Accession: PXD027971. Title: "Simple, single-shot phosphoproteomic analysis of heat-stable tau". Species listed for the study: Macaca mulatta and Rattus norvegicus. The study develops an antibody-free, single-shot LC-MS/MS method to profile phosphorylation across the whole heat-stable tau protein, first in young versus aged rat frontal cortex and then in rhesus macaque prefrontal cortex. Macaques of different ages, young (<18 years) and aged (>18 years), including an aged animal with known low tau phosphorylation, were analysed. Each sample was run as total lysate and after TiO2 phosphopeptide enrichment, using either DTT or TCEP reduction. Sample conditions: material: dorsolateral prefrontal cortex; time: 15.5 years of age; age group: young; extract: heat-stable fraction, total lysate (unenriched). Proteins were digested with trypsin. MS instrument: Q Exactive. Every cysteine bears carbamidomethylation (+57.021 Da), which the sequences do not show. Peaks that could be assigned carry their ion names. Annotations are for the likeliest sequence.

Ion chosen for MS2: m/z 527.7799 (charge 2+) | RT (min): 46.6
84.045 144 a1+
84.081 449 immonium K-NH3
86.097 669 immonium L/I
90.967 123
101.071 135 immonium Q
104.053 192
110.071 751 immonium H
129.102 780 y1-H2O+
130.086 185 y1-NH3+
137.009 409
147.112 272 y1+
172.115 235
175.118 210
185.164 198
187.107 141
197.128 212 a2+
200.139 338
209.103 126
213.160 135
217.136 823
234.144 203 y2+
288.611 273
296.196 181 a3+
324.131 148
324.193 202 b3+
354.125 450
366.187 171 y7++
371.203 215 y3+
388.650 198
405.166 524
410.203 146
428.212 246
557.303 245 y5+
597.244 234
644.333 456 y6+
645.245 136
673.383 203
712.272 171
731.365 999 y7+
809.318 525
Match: [-17.0265]-QLVSSSVHSK (very high)
Elemental formula: C45H75N13O16 | Error: -0.2 ppm | Share of listed intensity explained: 50% | Cleavages seen: 6 of 9 | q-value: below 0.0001 | Source protein: CDC42 effector protein 4 (CDC42EP4, F7F354) | Protein positions: 6-15 | Observed mass: 1053.545 Da | Stretches of unproven order: Q1-V3, S6-V7